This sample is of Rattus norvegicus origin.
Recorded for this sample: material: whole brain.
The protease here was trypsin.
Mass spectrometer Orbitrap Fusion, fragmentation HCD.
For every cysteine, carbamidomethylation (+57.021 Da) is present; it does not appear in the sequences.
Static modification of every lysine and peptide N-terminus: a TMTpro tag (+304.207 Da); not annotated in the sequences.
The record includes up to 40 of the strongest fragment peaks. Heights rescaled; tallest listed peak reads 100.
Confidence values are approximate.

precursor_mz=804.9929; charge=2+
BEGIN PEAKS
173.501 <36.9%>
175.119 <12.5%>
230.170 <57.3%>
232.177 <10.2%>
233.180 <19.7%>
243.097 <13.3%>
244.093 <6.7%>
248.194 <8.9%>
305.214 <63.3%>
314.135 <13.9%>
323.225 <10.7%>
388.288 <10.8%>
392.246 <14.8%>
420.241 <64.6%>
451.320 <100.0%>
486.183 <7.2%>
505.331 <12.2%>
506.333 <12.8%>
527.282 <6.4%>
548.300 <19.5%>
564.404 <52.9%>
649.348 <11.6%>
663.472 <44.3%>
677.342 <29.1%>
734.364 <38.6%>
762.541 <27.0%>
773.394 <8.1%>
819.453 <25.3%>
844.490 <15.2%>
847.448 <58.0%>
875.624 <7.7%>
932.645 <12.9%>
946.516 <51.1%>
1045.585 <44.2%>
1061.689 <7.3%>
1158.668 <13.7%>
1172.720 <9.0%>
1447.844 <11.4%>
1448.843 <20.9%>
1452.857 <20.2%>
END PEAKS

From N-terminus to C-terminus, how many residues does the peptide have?
It has 9 residues.

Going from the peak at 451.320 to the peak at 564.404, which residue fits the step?
The observed gap, 113.084, agrees with the residue mass of leucine or isoleucine (L/I), 113.084.

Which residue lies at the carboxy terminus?
Lysine, K.

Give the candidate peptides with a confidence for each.
DQEGIVVLK [very strong]

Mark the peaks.
  451.320 y1
  564.404 y2
  663.472 y3
  762.541 y4
  875.624 y5
  932.645 y6
  1061.689 y7
  420.241 b1
  548.300 b2
  677.342 b3
  734.364 b4
  847.448 b5
  946.516 b6
  1045.585 b7
  1158.668 b8
  1172.720 y8-NH3
  392.246 a1
  649.348 a3
  819.453 a5
  305.214 tag ion

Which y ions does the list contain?
y1, y2, y3, y4, y5, y6 and y7.

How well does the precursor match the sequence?
By calculation the m/z is 804.9945, which means an error of -1.9 ppm.

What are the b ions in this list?
b1, b2, b3, b4, b5, b6, b7 and b8.

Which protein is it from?
Intersectin-1 (Itsn1, Q9WVE9), residues 463 to 471.